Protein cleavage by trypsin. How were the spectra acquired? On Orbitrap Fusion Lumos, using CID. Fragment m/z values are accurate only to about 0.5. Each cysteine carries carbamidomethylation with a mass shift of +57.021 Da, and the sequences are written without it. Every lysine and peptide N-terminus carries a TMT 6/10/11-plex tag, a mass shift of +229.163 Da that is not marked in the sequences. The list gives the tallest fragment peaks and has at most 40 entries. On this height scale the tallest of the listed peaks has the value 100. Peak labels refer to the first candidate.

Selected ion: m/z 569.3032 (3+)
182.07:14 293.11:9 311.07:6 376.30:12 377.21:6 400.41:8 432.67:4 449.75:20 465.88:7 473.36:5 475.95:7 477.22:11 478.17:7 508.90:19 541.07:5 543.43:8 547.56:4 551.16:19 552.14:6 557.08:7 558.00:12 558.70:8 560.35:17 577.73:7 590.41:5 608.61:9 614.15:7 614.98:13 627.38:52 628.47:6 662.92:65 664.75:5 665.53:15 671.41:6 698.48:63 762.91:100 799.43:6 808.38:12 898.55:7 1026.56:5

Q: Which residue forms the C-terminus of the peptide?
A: Y (tyrosine).

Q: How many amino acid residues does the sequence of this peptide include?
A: 13 residues long.

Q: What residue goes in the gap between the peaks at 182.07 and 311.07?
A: The gap amounts to 129.00; the matching residue is glutamate (E) at residue mass 129.04.

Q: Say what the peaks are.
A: 762.91 b12++, 662.92 b10++, 698.48 b11++, 627.38 b9++, 449.75 b6++, 665.53 y12-H2O++, 182.07 y1, 808.38 y7, 293.11 y2-H2O, 543.43 b3, 400.41 b5++, 577.73 b8++, 898.55 b6, 671.41 b4, 799.43 b5, 311.07 y2, 1026.56 b7

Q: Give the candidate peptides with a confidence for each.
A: ELAQQVQQVAAEY (99%)

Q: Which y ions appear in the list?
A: y1, y2 and y7.

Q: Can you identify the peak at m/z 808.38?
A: At m/z 808.38: y7, corresponding to the last 7 residues (QQVAAEY), charge 1+.

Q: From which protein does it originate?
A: Probable ATP-dependent RNA helicase DDX5 (DDX5, P17844), residues 178 to 190.

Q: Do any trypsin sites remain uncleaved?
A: No missed sites.